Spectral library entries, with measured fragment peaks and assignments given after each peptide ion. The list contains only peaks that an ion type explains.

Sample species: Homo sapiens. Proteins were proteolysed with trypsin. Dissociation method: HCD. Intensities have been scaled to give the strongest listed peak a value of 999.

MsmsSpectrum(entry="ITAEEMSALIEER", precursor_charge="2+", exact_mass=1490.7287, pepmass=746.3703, data=[
    (187.144,299,"a2"),
    (197.128,236,"b2-H2O"),
    (201.088,119,"internal AE"),
    (215.140,200,"b2"),
    (268.166,207,"b3-H2O"),
    (304.162,199,"y2"),
    (433.204,198,"y3"),
    (659.368,535,"y5"),
    (730.401,288,"y6"),
    (817.434,999,"y7"),
    (948.481,843,"y8"),
    (1077.528,533,"y9"),
    (1277.601,822,"y11")
])
Confidence in the match: very strong, 99%

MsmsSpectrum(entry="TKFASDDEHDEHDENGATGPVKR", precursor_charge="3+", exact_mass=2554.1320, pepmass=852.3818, data=[
    (175.118,587,"y1"),
    (212.139,253,"b2-H2O"),
    (230.149,911,"b2"),
    (359.206,262,"b3-H2O"),
    (377.217,391,"b3"),
    (448.254,124,"b4"),
    (556.354,276,"y5"),
    (640.819,180,"y12 2+"),
    (657.400,161,"y6"),
    (762.852,165,"y14 2+"),
    (785.458,272,"y8"),
    (831.379,268,"y15 2+"),
    (831.884,300,"y15 2+ isotope"),
    (887.393,149,"y16-NH3 2+"),
    (899.495,354,"y9"),
    (953.416,278,"y17 2+"),
    (1028.544,391,"y10"),
    (1054.446,512,"y19 2+"),
    (1080.959,177,"y20-H2O 2+"),
    (1081.451,264,"y20-NH3 2+"),
    (1089.964,964,"y20 2+"),
    (1143.571,365,"y11"),
    (1154.488,162,"y21-H2O 2+"),
    (1163.497,999,"y21 2+"),
    (1280.632,220,"y12"),
    (1409.676,248,"y13"),
    (1524.689,177,"y14")
])
Confidence in the match: very strong, 99%

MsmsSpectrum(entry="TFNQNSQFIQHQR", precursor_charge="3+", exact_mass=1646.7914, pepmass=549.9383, data=[
    (101.072,130,"imm Q"),
    (110.072,76,"imm H"),
    (120.081,328,"imm F"),
    (175.119,168,"y1"),
    (202.083,55,"internal NS"),
    (221.129,999,"a2"),
    (243.109,102,"internal NQ"),
    (249.124,151,"b2"),
    (262.118,35,"internal FN"),
    (303.178,108,"y2"),
    (440.237,179,"y3"),
    (522.272,69,"y8 2+"),
    (568.297,263,"y4"),
    (579.293,154,"y9 2+"),
    (634.322,70,"y10-H2O 2+"),
    (634.811,106,"y10-NH3 2+"),
    (643.324,98,"y10 2+"),
    (681.379,155,"y5"),
    (691.833,167,"y11-NH3 2+"),
    (700.347,385,"y11 2+"),
    (828.446,172,"y6"),
    (956.505,45,"y7"),
    (1043.533,79,"y8"),
    (1157.585,103,"y9")
])
Confidence in the match: very strong, 99%